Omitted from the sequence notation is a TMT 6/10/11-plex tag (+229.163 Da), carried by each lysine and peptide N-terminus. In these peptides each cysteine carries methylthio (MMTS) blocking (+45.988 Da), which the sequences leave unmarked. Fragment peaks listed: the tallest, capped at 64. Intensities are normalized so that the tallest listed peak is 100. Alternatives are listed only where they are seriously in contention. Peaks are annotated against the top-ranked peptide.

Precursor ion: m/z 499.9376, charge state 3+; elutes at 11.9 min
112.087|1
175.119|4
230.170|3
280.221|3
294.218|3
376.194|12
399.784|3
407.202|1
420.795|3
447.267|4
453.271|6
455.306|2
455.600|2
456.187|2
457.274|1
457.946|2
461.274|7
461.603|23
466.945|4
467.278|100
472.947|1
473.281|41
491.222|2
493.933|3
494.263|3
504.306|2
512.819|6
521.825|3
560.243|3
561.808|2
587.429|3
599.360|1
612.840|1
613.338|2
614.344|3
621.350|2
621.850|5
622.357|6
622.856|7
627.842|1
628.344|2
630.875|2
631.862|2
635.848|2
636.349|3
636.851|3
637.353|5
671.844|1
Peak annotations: y1 = 175.119, y4 = 376.194, y5 = 491.222, y8^2 = 456.187, b1 = 587.429, b1^2 = 294.218, b3^2 = 420.795, b5^2 = 561.808, y6-H3PO4 = 560.243, y8-H3PO4^2 = 407.202, b4-H3PO4^2 = 455.306, b5-H3PO4^2 = 512.819, p-H3PO4^3 = 467.278, p-H2O^3 = 493.933, p-NH3^3 = 494.263, imm. R-NH3 = 112.087, intact tag = 230.170
Peptide matches:
  KPRS(ph)DGGSR [good]
Modified residues: phosphorylation on S4
Elemental formula: C53[13C]8H107N18[15N]2O21P
Precursor mass error: +2.9 ppm
From protein: Titin (Ttn, A2ASS6)
Species: Mus musculus

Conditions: The sample was obtained from Mus musculus. Conditions of this sample: strain: C57BL/6J; material: quadriceps muscle; extract: TiO2 phosphopeptide enrichment (acetyl-lysine flow-through); sex: male; mixed groups: young, aged, aged + Corylin, pooled reference. Digestion enzyme: trypsin. Tandem mass spectra were obtained on Orbitrap Fusion Lumos.